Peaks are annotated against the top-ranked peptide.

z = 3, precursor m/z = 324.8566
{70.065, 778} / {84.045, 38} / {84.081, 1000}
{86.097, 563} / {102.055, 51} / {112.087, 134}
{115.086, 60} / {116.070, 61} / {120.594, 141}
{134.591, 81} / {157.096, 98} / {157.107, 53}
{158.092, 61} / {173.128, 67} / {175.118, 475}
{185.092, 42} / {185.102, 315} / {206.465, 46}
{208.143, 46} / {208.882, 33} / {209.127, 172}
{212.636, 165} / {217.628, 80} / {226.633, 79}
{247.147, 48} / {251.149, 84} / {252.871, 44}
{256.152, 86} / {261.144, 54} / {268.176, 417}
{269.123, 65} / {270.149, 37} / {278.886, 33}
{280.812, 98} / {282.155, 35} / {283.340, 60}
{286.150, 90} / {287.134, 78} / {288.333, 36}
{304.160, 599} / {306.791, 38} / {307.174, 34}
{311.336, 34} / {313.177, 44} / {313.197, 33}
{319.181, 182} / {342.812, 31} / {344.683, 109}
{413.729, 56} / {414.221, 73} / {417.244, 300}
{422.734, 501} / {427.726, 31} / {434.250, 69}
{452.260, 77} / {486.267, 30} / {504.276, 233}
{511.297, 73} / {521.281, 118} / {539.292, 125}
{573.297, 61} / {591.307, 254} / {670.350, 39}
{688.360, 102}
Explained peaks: 175.12 y1 +R | 304.16 y2 +E | 417.24 y3 +L | 209.13 y3^2 | 504.28 y4 +S | 157.10 b3^2 +[Delta:H(2)C(2)]-AKS | 157.11 y1-H2O | 158.09 y1-NH3 | 286.15 y2-H2O | 287.13 y2-NH3 | 486.27 y4-H2O | 208.14 b2-H2O | 452.26 b4-NH3 | 226.63 b4-NH3^2 | 539.29 b5-NH3 | 270.15 b5-NH3^2 | 70.07 a1 | 319.18 p-NH3^3 | 84.05 Imm-E-H2O | 84.08 Imm-K-NH3 | 86.10 Imm-L/I | 102.06 Imm-E | 112.09 Imm-R-NH3
What it could be:
  [Delta:H(2)C(2)]-AKSRSLER (90%)
Modified residues: an acetaldehyde adduct on the N-terminus
Mass error: -3.3 ppm
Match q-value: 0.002
Observed mass: 971.548 Da
Stretches of unproven order: A1-S3

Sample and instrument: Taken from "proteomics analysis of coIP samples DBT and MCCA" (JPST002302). The analysed material came from Mus musculus. Enzymatic digestion was performed using trypsin. These are HCD spectra acquired on Q Exactive.